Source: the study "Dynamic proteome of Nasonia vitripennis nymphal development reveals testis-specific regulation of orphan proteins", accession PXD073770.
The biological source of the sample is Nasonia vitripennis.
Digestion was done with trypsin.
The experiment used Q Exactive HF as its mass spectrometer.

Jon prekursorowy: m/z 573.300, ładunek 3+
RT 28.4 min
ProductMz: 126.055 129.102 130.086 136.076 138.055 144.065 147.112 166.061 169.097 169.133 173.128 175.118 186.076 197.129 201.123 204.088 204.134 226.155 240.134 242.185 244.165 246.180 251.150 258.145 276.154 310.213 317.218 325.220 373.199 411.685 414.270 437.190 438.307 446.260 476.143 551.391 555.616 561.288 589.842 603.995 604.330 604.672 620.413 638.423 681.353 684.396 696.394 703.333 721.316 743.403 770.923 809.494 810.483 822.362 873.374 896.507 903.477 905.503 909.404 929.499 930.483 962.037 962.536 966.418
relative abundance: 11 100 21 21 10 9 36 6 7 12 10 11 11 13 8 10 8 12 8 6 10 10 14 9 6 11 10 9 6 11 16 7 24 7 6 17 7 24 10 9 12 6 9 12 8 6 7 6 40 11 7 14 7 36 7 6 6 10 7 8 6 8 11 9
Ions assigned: y1 +K = 147.112, y2 +V = 246.180, y3 +A = 317.218, y4 +E = 446.260, y5 +D = 561.288, y6 +C[+57.0215] = 721.316, y7 +T = 822.362, y7++ = 411.685, y8 +S = 909.404, y9 +G = 966.418, b2 +KP = 226.155, b3 +V = 325.220, b4 +I = 438.307, b5 +L = 551.391, b6 +S = 638.423, b8 +NG = 809.494, b9 +S = 896.507, y1-H2O = 129.102, y1-NH3 = 130.086, b6-H2O = 620.413, internal PVI = 310.213, internal C[+57.0215]DEA = 476.143
Top candidate: KPVILSNGSTC[+57.0215]DEAVK
Probability: 0.99
Other possibilities: -
Formula: C72H124N20O26S
Calculated mass: 1716.8716 Da
Intensity explained: 53%
Bond coverage: 14 of 15
Taxon: Nasonia vitripennis
Residues whose order the peaks leave open: K1-P2